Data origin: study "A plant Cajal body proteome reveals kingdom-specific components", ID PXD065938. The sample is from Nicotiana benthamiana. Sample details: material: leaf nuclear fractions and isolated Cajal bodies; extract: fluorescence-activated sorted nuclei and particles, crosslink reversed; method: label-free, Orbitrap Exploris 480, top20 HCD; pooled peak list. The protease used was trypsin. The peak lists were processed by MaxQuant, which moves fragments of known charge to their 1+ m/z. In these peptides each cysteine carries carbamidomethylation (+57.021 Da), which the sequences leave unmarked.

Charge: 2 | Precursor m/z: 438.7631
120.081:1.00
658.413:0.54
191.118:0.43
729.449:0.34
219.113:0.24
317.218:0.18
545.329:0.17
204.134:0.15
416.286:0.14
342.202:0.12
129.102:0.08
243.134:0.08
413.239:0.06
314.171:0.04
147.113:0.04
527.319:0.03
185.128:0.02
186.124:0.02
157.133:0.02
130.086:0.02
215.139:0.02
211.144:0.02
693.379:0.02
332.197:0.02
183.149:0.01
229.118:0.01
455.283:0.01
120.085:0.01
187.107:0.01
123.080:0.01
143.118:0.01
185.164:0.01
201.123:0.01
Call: FALEVLGK (99%)
Modifications: none
Elemental formula: C42H69N9O11
Cleavages seen: 7 of 7
Order not shown by the fragments: none
Peak labels:
ion	m/z
imm F	120.081
y1-18	129.102
y1-17	130.086
y1	147.113
int. AL-28	157.133
int. AL	185.128
y2-18	186.124
y2-17	187.107
a2	191.118
int. EV-28	201.123
y2	204.134
int. LE-28	215.139
b2	219.113
int. EV	229.118
int. LE	243.134
int. ALE	314.171
y3	317.218
b3	332.197
int. LEV	342.202
int. ALEV	413.239
y4	416.286
int. LEVL	455.283
y5-18	527.319
y5	545.329
y6	658.413
y7	729.449